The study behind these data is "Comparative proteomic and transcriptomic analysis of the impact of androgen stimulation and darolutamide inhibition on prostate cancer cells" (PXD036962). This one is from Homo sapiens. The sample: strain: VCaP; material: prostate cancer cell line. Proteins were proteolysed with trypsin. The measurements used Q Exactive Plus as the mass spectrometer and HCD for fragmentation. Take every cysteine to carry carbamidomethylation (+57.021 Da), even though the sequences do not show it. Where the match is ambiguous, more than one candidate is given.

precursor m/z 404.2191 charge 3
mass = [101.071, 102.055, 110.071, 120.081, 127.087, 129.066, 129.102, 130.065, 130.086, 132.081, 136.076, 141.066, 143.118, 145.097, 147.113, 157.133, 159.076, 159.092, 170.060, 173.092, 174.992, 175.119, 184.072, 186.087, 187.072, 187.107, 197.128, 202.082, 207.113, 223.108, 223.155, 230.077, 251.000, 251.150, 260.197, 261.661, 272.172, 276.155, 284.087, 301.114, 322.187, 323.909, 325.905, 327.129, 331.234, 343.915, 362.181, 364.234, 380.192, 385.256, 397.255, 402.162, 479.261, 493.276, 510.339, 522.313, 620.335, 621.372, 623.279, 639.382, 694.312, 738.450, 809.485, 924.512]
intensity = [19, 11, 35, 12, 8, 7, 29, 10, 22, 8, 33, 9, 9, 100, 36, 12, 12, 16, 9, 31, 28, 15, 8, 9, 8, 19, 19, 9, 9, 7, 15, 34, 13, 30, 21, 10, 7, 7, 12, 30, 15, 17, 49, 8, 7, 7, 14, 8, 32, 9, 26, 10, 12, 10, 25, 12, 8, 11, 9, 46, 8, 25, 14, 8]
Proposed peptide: TANDAVELHIK - firm, 99%
Mods: none | Monoisotopic mass: 1209.6354 Da | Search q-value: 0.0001 | Taxon: Homo sapiens
Matched peaks: 145.097: a2, 639.382: y5, 147.113: y1, 110.071: imm(H), 380.192: ELH internal, 173.092: b2, 301.114: AND internal, 129.102: y1-H2O, 397.255: y3, 738.450: y6, 510.339: y4, 130.086: y1-NH3, 260.197: y2, 809.485: y7, 362.181: ELH-H2O internal, 479.261: VELH internal, 621.372: y5-H2O, 102.055: imm(E), 402.162: b4, 493.276: ELHI internal, 364.234: LHI internal, 924.512: y8